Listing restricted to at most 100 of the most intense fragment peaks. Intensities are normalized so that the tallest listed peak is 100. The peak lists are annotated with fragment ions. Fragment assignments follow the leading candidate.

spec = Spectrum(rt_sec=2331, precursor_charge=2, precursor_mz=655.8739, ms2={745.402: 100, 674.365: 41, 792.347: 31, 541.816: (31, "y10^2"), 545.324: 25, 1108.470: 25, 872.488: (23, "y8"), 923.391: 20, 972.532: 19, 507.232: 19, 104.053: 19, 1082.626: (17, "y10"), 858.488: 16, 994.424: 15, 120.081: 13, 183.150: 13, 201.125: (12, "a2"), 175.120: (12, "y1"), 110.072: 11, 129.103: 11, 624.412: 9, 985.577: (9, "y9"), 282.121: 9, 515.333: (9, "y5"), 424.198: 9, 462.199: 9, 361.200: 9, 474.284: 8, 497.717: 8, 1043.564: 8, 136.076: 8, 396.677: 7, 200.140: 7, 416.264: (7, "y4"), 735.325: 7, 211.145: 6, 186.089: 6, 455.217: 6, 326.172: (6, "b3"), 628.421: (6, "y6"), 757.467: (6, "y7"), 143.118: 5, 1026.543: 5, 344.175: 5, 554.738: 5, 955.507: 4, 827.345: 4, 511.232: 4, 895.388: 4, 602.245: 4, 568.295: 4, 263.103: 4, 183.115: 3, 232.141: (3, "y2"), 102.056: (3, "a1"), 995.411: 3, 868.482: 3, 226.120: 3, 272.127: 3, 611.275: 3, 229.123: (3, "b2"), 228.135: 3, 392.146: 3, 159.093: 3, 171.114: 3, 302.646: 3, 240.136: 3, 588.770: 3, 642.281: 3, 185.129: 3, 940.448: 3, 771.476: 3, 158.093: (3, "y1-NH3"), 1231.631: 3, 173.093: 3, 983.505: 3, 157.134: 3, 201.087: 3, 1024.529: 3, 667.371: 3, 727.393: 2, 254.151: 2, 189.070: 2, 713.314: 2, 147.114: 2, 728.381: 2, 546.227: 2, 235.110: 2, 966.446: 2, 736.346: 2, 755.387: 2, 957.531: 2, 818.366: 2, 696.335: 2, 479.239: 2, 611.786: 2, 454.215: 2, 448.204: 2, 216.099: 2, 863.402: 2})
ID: EVPLDELVALGR
Estimated confidence: high, 99%
Modifications: none; Error: +6.9 ppm; Matched intensity: 19%; Cleavages seen: 9 of 11; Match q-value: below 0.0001; Protein: L-seryl-tRNA(Sec) selenium transferase (selA, P61735); Protein positions: 241-252; Organism: Nitratidesulfovibrio vulgaris; Measured neutral mass: 1309.733 Da; Residues whose order the peaks leave open: E1-V2, A9-L10
Another precursor seems to contribute: SGHPGAPMGMANIAEALWR [z=3] - b3 = 282.121 | y2 = 361.200 | y3 = 474.284 | b6 = 507.232 | y4 = 545.324 | y5 = 674.365 | b8 = 735.325 | y6 = 745.402 | b9 = 792.347 | y7 = 858.488 | b10 = 923.391 | y8 = 972.532 | b11 = 994.424 | y9 = 1043.564 | b12 = 1108.470 | y11 = 1231.631

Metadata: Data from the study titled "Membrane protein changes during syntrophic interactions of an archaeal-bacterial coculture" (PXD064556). Species listed for the study: Nitratidesulfovibrio vulgaris str. Hildenborough and Methanococcus maripaludis S2. The sample was digested using trypsin. For these measurements the instrument was Orbitrap Exploris 480 and fragmentation was done by HCD.